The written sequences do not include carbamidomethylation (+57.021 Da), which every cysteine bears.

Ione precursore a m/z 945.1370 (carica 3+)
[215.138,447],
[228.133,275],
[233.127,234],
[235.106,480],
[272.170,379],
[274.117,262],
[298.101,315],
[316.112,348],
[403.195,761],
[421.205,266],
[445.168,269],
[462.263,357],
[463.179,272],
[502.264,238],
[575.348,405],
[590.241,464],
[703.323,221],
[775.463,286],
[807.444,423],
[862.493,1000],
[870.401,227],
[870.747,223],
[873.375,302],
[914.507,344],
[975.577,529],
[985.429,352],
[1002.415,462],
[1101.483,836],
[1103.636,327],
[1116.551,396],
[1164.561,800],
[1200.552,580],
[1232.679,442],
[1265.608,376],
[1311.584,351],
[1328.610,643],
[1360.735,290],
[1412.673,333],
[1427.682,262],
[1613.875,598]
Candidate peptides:
- WSLDPYSLGAFALFTPYQHLEYSK: 60%
What each peak is:
[215.138,447] [n/a],
[228.133,275] [n/a],
[233.127,234] [n/a],
[235.106,480] [n/a],
[272.170,379] [n/a],
[274.117,262] [b2],
[298.101,315] [n/a],
[316.112,348] [n/a],
[403.195,761] [n/a],
[421.205,266] [n/a],
[445.168,269] [n/a],
[462.263,357] [n/a],
[463.179,272] [n/a],
[502.264,238] [n/a],
[575.348,405] [n/a],
[590.241,464] [n/a],
[703.323,221] [n/a],
[775.463,286] [n/a],
[807.444,423] [n/a],
[862.493,1000] [n/a],
[870.401,227] [n/a],
[870.747,223] [n/a],
[873.375,302] [n/a],
[914.507,344] [n/a],
[975.577,529] [n/a],
[985.429,352] [n/a],
[1002.415,462] [n/a],
[1101.483,836] [n/a],
[1103.636,327] [n/a],
[1116.551,396] [n/a],
[1164.561,800] [y9],
[1200.552,580] [n/a],
[1232.679,442] [n/a],
[1265.608,376] [y10],
[1311.584,351] [n/a],
[1328.610,643] [n/a],
[1360.735,290] [n/a],
[1412.673,333] [y11],
[1427.682,262] [n/a],
[1613.875,598] [n/a]

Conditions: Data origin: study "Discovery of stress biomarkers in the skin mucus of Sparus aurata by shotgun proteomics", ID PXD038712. Sample from Sparus aurata. Conditions of this sample: material: skin mucus; treatment: hypoxia. Protease for the digest: trypsin. Which instrument? Q Exactive.